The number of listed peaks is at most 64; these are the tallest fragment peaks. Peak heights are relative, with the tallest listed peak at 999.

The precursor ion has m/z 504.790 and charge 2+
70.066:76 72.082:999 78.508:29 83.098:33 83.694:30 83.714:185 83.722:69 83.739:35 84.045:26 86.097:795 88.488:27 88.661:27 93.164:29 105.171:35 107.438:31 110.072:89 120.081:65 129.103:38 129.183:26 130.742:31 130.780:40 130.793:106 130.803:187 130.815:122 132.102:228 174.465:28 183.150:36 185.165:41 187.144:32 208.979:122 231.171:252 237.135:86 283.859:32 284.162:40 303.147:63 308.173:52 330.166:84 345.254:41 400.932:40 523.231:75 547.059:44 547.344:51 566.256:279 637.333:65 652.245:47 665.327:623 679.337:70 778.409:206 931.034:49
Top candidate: VHAEEVIVL
How sure: 99%
Elemental formula: C46H77N11O14 | Theoretical neutral mass: 1007.5651 Da | Intensity explained: 64% | Backbone bonds with an ion: 6 of 8 | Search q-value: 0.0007 | Taxon: Homo sapiens | Neutral mass: 1007.565 Da | Order not fixed by the main ion series: V1-H2
Assignments:
70.066 76 ?
72.082 999 immonium V
78.508 29 ?
83.098 33 ?
83.694 30 ?
83.714 185 ?
83.722 69 ?
83.739 35 ?
84.045 26 immonium E-H2O
86.097 795 immonium L/I
88.488 27 ?
88.661 27 ?
93.164 29 ?
105.171 35 ?
107.438 31 ?
110.072 89 immonium H
120.081 65 ?
129.103 38 ?
129.183 26 ?
130.742 31 ?
130.780 40 ?
130.793 106 ?
130.803 187 ?
130.815 122 ?
132.102 228 y1
174.465 28 ?
183.150 36 ?
185.165 41 ?
187.144 32 ?
208.979 122 ?
231.171 252 y2
237.135 86 b2
283.859 32 ?
284.162 40 ?
303.147 63 ?
308.173 52 b3
330.166 84 ?
345.254 41 ?
400.932 40 ?
523.231 75 ?
547.059 44 ?
547.344 51 ?
566.256 279 b5
637.333 65 a6
652.245 47 ?
665.327 623 b6
679.337 70 ?
778.409 206 b7
931.034 49 ?

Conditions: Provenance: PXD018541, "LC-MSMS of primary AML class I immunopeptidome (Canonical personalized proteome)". The origin of the sample is Homo sapiens. Sample details: material: leukemic blasts; clinical group: acute myeloid leukemia; extract: MHC class I peptides. Protease treatment was omitted before the peptides were measured. These spectra were measured on Q Exactive HF.